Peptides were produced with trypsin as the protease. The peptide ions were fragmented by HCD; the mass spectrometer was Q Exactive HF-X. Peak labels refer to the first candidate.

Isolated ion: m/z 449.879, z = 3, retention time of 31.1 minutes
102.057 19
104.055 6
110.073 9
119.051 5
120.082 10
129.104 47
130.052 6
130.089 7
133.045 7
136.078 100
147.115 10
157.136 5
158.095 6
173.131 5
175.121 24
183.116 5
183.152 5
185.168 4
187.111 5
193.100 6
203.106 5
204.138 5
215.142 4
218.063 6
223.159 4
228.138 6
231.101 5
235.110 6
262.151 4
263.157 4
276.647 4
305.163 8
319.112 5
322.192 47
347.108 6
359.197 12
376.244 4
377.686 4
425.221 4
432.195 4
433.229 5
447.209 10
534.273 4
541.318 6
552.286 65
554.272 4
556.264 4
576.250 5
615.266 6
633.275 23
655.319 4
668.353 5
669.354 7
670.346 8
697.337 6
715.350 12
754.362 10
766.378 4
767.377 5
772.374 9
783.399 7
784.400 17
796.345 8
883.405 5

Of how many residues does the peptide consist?
Number of residues: 11.

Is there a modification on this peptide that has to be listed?
Yes, the peptide has carbamidomethylation on C4.

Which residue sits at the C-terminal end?
It is arginine (R).

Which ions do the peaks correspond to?
102.057 [imm E] | 120.082 [imm F] | 133.045 [imm C(cam)] | 136.078 [imm Y] | 158.095 [y1-NH3] | 175.121 [y1] | 203.106 [internal-TE-CO] | 218.063 [internal-GC[Carbamidomethyl]] | 231.101 [internal-TE] | 276.647 [y4^2] | 305.163 [y2-NH3] | 319.112 [internal-TGC[Carbamidomethyl]] | 322.192 [y2] | 347.108 [internal-GC[Carbamidomethyl]E] | 377.686 [y6-H2O^2] | 433.229 [y3-H2O] | 447.209 [b4] | 534.273 [y4-H2O] | 552.286 [y4] | 576.250 [b5] | 615.266 [b6-H2O] | 633.275 [b6] | 697.337 [y5-H2O] | 715.350 [y5] | 754.362 [y6-H2O] | 772.374 [y6] | 796.345 [b7] | 883.405 [y7-H2O]

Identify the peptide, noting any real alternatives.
{"KTGC[Carbamidomethyl]EGYTEFR": "almost certain"}

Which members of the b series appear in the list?
b4, b5, b6 and b7.